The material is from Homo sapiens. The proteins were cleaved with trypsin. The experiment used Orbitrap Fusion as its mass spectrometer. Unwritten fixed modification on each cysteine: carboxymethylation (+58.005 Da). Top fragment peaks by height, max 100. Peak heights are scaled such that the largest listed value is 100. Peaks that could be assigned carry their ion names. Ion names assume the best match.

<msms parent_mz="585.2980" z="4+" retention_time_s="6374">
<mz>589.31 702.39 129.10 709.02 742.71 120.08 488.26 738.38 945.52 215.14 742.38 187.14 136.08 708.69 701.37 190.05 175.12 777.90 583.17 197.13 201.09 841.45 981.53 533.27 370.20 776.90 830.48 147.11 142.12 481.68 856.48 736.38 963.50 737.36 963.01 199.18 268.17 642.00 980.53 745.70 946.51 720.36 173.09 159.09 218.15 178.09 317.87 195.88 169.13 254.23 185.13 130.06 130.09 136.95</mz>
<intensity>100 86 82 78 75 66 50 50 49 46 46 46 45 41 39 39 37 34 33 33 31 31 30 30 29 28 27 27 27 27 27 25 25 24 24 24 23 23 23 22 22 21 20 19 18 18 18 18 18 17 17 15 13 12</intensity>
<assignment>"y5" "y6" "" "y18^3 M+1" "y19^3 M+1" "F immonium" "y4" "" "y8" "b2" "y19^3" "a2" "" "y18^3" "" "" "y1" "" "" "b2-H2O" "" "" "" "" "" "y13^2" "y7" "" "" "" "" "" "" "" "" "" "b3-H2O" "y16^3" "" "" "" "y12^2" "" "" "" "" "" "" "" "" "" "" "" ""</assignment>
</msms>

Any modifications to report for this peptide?
None.

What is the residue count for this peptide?
20 residues long.

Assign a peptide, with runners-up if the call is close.
  LTAENEKLCSFVDKLTAQNR (prob. 0.99)

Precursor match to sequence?
The mass error is -0.2 ppm, as the calculated m/z is 585.2981.

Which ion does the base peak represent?
The peak at m/z 589.31 comes from y5, that is, the last 5 residues (TAQNR), charge 1+.

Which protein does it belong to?
Serine/threonine-protein kinase MRCK beta (CDC42BPB, Q9Y5S2), residues 776 to 795.